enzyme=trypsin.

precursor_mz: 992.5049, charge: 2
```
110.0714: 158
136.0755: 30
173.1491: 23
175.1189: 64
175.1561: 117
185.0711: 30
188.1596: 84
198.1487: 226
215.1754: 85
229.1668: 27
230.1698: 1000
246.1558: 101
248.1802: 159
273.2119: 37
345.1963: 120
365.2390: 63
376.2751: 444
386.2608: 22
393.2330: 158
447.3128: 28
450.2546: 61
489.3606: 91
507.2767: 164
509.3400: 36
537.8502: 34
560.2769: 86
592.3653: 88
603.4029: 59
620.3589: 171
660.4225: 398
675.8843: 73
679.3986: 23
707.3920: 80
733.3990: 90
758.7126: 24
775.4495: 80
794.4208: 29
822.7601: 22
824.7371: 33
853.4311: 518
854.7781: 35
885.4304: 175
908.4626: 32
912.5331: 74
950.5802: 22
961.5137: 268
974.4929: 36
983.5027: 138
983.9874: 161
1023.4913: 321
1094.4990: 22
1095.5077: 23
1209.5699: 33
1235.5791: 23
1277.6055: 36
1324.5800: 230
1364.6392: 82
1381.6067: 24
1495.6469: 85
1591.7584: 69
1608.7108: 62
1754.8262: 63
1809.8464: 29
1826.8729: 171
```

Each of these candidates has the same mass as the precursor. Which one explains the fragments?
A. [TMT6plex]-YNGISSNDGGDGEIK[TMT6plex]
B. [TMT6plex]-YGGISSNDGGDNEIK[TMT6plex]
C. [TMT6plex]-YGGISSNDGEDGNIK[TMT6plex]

The answer is [TMT6plex]-YGGISSNDGEDGNIK[TMT6plex], option C.

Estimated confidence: near certain
Interpreted peaks:
- cleaved tag, 230.1698
- y_1, 376.2751
- y_4, 660.4225
- b_8, 1023.4913
- y_7, 961.5137
- b_11, 1324.5800
- b_4, 620.3589
- b_3, 507.2767
- parent-NH3²⁺, 983.9874
- b_1, 393.2330
- parent-H2O²⁺, 983.5027
- y_2, 489.3606
- a_4, 592.3653
- b_13, 1495.6469
- y_11, 1364.6392
- b_5, 707.3920
- y_5, 775.4495
- y_14, 1591.7584
- a_1, 365.2390
- b_14, 1608.7108
- b_2, 450.2546
- y_3, 603.4029
- y_10, 1277.6055
- b_10, 1209.5699
- b_7, 908.4626
- Imm-Y, 136.0755
- b_6, 794.4208
- b_12, 1381.6067
- a_5, 679.3986